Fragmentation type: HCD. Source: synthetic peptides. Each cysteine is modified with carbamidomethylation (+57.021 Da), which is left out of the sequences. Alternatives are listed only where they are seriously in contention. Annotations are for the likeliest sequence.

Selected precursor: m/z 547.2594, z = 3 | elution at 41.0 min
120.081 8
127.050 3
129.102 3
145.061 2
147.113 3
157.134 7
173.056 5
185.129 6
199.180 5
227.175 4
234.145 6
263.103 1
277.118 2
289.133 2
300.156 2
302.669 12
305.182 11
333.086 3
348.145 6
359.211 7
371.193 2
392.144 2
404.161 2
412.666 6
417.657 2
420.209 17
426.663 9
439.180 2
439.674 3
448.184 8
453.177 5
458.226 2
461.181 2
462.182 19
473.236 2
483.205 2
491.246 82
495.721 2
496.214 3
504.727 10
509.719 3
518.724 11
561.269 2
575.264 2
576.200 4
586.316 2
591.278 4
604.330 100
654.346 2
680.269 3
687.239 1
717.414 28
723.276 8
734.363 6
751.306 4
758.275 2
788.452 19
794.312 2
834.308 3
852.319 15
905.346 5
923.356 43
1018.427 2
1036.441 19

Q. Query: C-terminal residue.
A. It is lysine (K).

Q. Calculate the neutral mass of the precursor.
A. 1638.756 Da = 3 × (m/z − 1.00728).

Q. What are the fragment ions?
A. 147.11 -> y1, 234.15 -> y2, 305.18 -> y3, 420.21 -> y4, 491.25 -> y5, 604.33 -> y6, 302.67 -> y6 2+, 717.41 -> y7, 359.21 -> y7 2+, 788.45 -> y8, 654.35 -> y12 2+, 734.36 -> y13 2+, 173.06 -> b2, 333.09 -> b3, 461.18 -> b4, 723.28 -> b6, 852.32 -> b7, 426.66 -> b7 2+, 923.36 -> b8, 462.18 -> b8 2+, 1036.44 -> b9, 518.72 -> b9 2+, 575.26 -> b10 2+, 129.10 -> y1-H2O, 473.24 -> y5-H2O, 586.32 -> y6-H2O, 834.31 -> b7-H2O, 417.66 -> b7-H2O 2+, 905.35 -> b8-H2O, 453.18 -> b8-H2O 2+, 1018.43 -> b9-H2O, 509.72 -> b9-H2O 2+, 145.06 -> a2, 157.13 -> internal AL-CO, 185.13 -> internal AL, 199.18 -> internal LL-CO, 227.18 -> internal LL, 263.10 -> internal DF, 277.12 -> internal FE, 289.13 -> internal CK, 300.16 -> internal LAD, 371.19 -> internal LADA, 392.14 -> internal DFE, 404.16 -> internal DCK, 120.08 -> immonium F

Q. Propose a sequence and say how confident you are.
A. GDCKDFEALLADASK - 0.99

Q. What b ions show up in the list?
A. b2, b3, b4, b6, b7, b8, b9 and b10.

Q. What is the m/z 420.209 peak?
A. The annotation at m/z 420.209 is y4, which stands for the last 4 residues (DASK), charge 1+.

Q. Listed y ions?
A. y1, y2, y3, y4, y5, y6, y7, y8, y12 and y13.

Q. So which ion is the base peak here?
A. m/z 604.330 is due to y6, that is, the last 6 residues (LADASK), charge 1+.